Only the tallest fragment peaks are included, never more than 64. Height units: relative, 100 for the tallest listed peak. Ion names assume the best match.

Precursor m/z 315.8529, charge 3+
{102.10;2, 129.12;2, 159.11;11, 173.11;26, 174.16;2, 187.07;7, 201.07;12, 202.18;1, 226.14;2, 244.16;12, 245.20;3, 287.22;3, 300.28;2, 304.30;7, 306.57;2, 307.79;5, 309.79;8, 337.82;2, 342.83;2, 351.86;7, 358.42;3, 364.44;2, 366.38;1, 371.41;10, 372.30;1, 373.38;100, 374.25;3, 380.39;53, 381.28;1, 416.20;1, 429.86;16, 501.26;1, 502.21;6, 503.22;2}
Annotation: 244.16 -> y2 +PK, 187.07 -> y3++ +E, 307.79 -> y5++ +LK, 429.86 -> y7++ +LM, 201.07 -> b2 +SL, 351.86 -> b6++, 173.11 -> a2, 304.30 -> a3, 373.38 -> y6++ or y3, 309.79 -> precursor-H2O+++
Putative IDs:
1) SLMLKEPK (99%)
Modifications: none; Molecular formula: C42H76N10O12S; Precursor mass error: +0.4 ppm; Neutral mass: 944.537 Da; Stretches of unproven order: L4-K5, P7-K8

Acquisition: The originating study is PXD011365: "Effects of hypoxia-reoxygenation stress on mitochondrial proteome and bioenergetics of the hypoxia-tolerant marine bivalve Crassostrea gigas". Taxonomy: Magallana gigas. Conditions of this sample: material: gill mitochondria; extract: phosphoprotein-enriched mitochondrial proteins. Digest: trypsin. Fragment m/z values are accurate only to about 0.5.